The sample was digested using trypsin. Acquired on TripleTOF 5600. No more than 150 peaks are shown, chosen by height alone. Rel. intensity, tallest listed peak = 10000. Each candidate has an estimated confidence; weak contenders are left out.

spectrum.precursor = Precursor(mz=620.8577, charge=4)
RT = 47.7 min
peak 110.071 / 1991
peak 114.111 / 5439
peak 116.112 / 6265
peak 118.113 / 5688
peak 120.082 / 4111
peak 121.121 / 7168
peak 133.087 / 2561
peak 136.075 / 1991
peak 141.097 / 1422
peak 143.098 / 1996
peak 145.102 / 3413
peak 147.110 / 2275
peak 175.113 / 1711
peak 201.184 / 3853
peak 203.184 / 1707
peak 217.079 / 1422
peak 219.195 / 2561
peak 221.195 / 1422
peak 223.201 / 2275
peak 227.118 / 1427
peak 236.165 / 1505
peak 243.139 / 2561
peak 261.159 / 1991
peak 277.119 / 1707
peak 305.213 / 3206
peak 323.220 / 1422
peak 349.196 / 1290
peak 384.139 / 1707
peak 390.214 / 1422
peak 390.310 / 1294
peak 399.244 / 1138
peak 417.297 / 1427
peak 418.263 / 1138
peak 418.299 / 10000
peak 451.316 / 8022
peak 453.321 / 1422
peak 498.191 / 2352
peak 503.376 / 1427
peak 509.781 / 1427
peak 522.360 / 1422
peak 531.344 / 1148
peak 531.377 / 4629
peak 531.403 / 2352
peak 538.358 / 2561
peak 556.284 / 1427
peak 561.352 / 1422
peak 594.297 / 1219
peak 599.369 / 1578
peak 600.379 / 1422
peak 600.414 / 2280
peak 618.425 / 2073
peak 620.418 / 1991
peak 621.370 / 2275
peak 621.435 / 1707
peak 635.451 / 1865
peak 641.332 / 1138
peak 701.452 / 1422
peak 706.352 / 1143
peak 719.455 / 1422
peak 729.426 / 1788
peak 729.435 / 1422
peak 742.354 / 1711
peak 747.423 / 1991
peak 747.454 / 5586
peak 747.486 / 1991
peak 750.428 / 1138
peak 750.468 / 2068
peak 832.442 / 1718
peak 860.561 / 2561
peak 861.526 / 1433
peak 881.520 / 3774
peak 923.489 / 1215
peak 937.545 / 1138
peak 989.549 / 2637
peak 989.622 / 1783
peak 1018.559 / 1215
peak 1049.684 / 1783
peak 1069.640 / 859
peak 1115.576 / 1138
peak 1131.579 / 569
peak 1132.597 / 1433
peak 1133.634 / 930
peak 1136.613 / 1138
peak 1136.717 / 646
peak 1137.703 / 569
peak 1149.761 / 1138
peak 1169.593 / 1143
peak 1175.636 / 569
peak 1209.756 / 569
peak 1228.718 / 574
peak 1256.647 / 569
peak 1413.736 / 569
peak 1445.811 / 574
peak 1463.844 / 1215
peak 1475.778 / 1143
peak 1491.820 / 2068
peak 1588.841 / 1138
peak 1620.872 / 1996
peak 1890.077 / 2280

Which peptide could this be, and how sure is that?
[+304.2054]-LLSEIEFLVNHMDLAK[+304.2054], confident, 99%

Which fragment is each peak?
imm. H 110.071
tag reporter 114.111
tag reporter 116.112
tag reporter 118.113
tag reporter 121.121
intact tag 305.213
b1 418.299
y1 451.316
a2 503.376
y6^2+ 509.781
y2 522.360
b2 531.377
b3-H2O 600.414
y3 635.451
a4 719.455
b4-H2O 729.435
b4 747.454
y4 750.468
y5 881.520
b13^2+ 923.489
y6 1018.559
y7-NH3 1115.576
y7 1132.597
b10-NH3 1445.811
y10 1491.820
y11 1620.872

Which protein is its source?
Exocyst complex component Sec3 PIP2-binding N-terminal domain-containing protein (EXOC1, A0ABI7W1P4), residues 276 to 291.

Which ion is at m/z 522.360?
m/z 522.360 represents y2, namely the last 2 residues (AK), charge 1+.